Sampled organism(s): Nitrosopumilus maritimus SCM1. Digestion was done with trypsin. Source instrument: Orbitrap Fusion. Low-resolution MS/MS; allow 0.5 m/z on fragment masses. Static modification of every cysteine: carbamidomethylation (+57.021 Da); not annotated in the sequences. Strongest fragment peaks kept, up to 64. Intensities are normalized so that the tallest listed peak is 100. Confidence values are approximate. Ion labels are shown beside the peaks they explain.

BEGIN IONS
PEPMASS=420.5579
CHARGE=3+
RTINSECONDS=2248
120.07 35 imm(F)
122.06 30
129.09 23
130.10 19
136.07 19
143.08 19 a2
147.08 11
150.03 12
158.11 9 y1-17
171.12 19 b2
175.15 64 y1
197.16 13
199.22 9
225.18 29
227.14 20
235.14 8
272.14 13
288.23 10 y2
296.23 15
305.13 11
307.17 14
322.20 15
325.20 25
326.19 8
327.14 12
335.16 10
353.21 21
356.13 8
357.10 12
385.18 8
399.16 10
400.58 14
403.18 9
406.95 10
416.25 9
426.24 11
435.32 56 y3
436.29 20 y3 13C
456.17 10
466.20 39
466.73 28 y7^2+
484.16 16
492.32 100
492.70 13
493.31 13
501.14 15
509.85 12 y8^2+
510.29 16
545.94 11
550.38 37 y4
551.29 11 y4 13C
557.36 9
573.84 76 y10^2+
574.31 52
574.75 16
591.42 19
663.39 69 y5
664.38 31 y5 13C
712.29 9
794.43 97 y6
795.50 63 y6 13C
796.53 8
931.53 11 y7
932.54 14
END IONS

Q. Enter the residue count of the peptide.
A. A total of 11 residues.

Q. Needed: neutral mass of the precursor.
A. 1258.652 Da, which is the difference m/z − 1.00728 multiplied by 3.

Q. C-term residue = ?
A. The residue is arginine (R).

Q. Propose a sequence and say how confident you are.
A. LGASHMLDFLR (prob. 99%)

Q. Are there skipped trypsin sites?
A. Zero missed sites.

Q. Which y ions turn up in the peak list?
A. y1, y2, y3, y4, y5, y6, y7, y8 and y10.

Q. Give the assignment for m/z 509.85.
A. The ion at m/z 509.85 is y8^2+, corresponding to the last 8 residues (SHMLDFLR), charge 2+.

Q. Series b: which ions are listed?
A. b2.